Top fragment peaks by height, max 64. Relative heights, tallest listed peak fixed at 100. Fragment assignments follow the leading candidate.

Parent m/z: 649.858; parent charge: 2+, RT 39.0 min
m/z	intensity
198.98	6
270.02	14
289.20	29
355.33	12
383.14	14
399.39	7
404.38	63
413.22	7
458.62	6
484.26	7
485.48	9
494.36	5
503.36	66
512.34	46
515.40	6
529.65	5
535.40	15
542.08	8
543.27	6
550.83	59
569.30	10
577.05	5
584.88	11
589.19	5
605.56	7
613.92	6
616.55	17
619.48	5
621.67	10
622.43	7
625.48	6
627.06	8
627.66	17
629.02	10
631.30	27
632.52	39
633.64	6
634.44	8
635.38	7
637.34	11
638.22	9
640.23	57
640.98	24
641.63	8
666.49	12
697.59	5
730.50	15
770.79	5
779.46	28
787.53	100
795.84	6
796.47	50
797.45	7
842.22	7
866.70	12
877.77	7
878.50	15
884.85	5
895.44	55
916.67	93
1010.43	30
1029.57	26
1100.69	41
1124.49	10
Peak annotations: 289.20 -> y2+ +NR | 404.38 -> y3+ +D | 503.36 -> y4+ +V | 616.55 -> y5+ +I | 730.50 -> y6+ +N | 787.53 -> y7+ +G | 916.67 -> y8+ +E | 1029.57 -> y9+ +I | 515.40 -> y9++ | 1100.69 -> y10+ +A | 550.83 -> y10++ | 198.98 -> b2+ +VV | 270.02 -> b3+ +A | 383.14 -> b4+ +I | 512.34 -> b5+ +E | 569.30 -> b6+ +G | 796.47 -> b8+ +NI | 895.44 -> b9+ +V | 1010.43 -> b10+ +D | 1124.49 -> b11+ +N | 494.36 -> b5-H2O+ | 666.49 -> b7-NH3+ | 779.46 -> b8-NH3+ | 878.50 -> b9-NH3+ | 355.33 -> a4+ | 484.26 -> a5+ | 797.45 -> b8+ isotope
Proposed peptide: VVAIEGNIVDNR
Confidence in the match: high
PTMs: none | Molecular formula: C55H95N17O19 | Calculated monoisotopic mass: 1297.6990 Da | Explained intensity: 68% | Protein's organism: Trypanosoma brucei | Residues the ladder does not order: none

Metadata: Origin (species): Trypanosoma brucei. Sample conditions: material: bloodstream-form cells, affinity-purified protein complexes; extract: tandem affinity purification eluate. Cleavage enzyme: trypsin. Data were collected with CID fragmentation on LTQ Orbitrap. The fragment scans are low resolution (about ±0.5 m/z).